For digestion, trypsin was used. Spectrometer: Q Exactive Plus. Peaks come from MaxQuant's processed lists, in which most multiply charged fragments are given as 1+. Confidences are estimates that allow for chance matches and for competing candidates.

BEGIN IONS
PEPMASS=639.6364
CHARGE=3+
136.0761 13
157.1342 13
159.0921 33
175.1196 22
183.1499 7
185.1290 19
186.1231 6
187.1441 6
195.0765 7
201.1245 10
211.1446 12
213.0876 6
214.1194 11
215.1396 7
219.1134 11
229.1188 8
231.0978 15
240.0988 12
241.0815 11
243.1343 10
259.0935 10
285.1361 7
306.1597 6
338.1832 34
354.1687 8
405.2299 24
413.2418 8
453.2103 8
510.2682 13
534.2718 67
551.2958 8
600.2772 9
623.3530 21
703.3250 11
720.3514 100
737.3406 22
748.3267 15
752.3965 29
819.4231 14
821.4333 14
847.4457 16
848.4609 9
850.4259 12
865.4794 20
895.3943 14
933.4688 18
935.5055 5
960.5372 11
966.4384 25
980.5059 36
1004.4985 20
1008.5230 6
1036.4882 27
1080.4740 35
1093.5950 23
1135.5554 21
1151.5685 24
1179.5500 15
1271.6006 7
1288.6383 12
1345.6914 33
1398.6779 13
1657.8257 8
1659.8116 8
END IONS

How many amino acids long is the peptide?
Residue count: 15.

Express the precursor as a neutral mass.
The calculation (m/z − 1.00728) × 3 returns 1915.887 Da.

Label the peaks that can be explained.
175.12: y1 +R | 306.16: y2 +M | 405.23: y3 +V | 534.27: y4 +E | 720.35: y5 +W | 819.42: y6 +V | 933.47: y7 +N | 1004.50: y8 +A | 1151.57: y9 +F | 1288.64: y10 +H | 259.09: b2 +EE | 703.33: y5-NH3 | 1271.60: y10-NH3 | 1398.68: y11-H2O | 241.08: b2-H2O | 354.17: b3-H2O | 748.33: b6-H2O | 895.39: b7-H2O | 966.44: b8-H2O | 1080.47: b9-H2O | 1179.55: b10-H2O | 231.10: a2 | 186.12: int(NV-CO) | 201.12: int(EV-CO) | 214.12: int(NV) | 215.14: int(EL-CO) | 219.11: int(FA) | 229.12: int(EV) | 243.13: int(EL) | 285.14: int(HF) | 159.09: immonium W

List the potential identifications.
1. EELEQHFANVWEVMR (prob. 0.99)

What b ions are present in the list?
b2.

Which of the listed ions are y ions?
y1, y2, y3, y4, y5, y6, y7, y8, y9 and y10.

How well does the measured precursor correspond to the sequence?
From the calculated m/z, 639.6368, an error of -0.7 ppm follows.

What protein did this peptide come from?
L-serine dehydratase (HWQ14_09705, A0A7H8UET5), residues 203 to 217 (not unique: other genes encoding it, 2).